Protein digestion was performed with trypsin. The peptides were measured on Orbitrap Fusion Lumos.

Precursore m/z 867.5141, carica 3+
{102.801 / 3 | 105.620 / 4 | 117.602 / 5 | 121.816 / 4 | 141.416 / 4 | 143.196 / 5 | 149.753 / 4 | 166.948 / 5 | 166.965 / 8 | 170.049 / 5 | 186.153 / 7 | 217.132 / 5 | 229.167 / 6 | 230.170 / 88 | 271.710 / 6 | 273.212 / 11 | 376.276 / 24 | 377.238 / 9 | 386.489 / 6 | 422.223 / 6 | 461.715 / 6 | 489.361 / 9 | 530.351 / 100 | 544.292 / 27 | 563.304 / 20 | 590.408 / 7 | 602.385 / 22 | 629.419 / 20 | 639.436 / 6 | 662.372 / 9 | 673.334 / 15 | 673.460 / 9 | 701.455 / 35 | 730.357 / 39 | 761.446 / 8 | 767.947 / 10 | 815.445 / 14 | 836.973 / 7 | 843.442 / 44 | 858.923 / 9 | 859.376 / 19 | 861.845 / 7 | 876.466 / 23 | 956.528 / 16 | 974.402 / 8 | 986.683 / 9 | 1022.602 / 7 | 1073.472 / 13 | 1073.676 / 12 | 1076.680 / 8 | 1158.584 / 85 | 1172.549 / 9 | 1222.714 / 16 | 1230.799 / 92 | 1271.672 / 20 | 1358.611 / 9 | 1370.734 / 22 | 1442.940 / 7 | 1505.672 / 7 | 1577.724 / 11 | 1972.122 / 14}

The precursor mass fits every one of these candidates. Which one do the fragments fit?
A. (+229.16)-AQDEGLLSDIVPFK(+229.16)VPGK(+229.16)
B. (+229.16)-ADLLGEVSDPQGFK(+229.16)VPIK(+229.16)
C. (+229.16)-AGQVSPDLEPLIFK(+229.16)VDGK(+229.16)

Answer: A, (+229.16)-AQDEGLLSDIVPFK(+229.16)VPGK(+229.16). The b and y ion matches total 15 for A, 2 for B and 1 for C.

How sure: firm, 99%
Assigned peaks:
ion	m/z
y3	530.351
y7	1230.799
tag ion	230.170
b9	1158.584
b6	843.442
b5	730.357
internal VPFK(+229.16)	701.455
b3	544.292
y1	376.276
internal PFK(+229.16)	602.385
b11	1370.734
y4	629.419
b10	1271.672
b7	956.528
b4	673.334
b14	1972.122
a6	815.445
a1	273.212
y5	986.683
parent-17^3	861.845
y9	1442.940